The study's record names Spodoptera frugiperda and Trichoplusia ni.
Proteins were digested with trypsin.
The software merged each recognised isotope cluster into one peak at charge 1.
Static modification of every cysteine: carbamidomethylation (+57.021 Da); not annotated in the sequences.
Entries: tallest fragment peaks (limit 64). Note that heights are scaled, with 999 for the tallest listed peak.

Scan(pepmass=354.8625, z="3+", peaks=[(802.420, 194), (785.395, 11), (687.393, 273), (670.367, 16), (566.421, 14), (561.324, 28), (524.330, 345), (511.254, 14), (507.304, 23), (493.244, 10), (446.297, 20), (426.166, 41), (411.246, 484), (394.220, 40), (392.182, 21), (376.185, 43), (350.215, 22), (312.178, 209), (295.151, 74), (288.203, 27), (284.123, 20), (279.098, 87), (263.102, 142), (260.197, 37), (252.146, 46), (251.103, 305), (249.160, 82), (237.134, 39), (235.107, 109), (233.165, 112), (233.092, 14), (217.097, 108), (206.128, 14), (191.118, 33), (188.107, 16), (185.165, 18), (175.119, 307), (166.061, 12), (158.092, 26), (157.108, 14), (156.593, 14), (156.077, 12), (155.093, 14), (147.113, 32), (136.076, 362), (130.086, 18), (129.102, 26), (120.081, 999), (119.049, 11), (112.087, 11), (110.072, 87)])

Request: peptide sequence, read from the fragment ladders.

The precursor at m/z 354.8625, charge 3+, has a neutral mass of 1061.566 Da.

We read the y series from the C-terminus, starting from water plus a proton (19.018):
y1 175.119: +156.101 = R
y2 312.178: +137.059 = H
y3 411.246: +99.068 = V
y4 524.330: +113.084 = L/I
y5 687.393: +163.063 = Y
y6 802.420: +115.027 = D
MH+ - last y ion: 260.15 = a mass that would fit F + L/I

That gives <260.15>DYLVHR; these steps do not settle the rest. I and L are not distinguished.

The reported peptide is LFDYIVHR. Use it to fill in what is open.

LF weighs 260.152, for the gap of 260.15.
Calculated mass 1061.566 Da; observed 1061.566 Da.

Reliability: almost certain, 99%
Ion assignments:
H immonium 110.072
R-NH3 immonium 112.087
F immonium 120.081
Y immonium 136.076
y2^2 156.593
y1-H2O 157.108
y1-NH3 158.092
y1 175.119
y3^2 206.128
a2 233.165
int. FD-CO 235.107
int. VH 237.134
int. DY-CO 251.103
int. FD 263.102
int. DY 279.098
y2-NH3 295.151
y2 312.178
b3 376.185
int. DYI 392.182
y3-NH3 394.220
y3 411.246
int. FDY 426.166
y4-NH3 507.304
y4 524.330
y5-NH3 670.367
y5 687.393
y6-NH3 785.395
y6 802.420